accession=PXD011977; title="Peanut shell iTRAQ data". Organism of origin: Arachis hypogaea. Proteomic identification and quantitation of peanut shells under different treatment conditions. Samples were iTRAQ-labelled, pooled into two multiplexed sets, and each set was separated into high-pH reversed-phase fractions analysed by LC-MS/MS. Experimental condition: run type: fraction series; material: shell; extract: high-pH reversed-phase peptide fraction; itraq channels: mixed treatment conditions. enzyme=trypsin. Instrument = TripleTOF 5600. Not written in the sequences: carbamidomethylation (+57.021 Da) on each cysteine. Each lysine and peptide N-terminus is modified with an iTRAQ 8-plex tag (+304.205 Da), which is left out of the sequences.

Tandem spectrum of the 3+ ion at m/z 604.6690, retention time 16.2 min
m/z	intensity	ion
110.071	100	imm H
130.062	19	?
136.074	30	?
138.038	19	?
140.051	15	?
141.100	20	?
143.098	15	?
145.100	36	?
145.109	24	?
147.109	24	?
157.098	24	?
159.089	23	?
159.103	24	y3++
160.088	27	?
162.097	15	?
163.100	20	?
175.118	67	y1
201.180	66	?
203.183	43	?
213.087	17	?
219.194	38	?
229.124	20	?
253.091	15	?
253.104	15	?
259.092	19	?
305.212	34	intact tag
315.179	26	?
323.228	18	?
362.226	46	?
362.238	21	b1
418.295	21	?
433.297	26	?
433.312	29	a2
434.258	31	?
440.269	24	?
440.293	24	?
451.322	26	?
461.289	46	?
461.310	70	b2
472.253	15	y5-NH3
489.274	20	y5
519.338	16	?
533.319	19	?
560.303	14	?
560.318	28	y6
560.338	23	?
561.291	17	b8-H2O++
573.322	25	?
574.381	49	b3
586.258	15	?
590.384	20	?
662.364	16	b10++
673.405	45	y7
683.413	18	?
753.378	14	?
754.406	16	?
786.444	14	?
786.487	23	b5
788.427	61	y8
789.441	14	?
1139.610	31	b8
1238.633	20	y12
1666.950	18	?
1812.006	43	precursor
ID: GVLPDTHDLAATAAR
Match confidence: 0.99
Molecular formula: C71[13C]7H130N23[15N]O25
Monoisotopic mass: 1810.9844 Da
Error: +0.4 ppm
Cleavages seen: 10 of 14
Precursor neutral mass: 1810.985 Da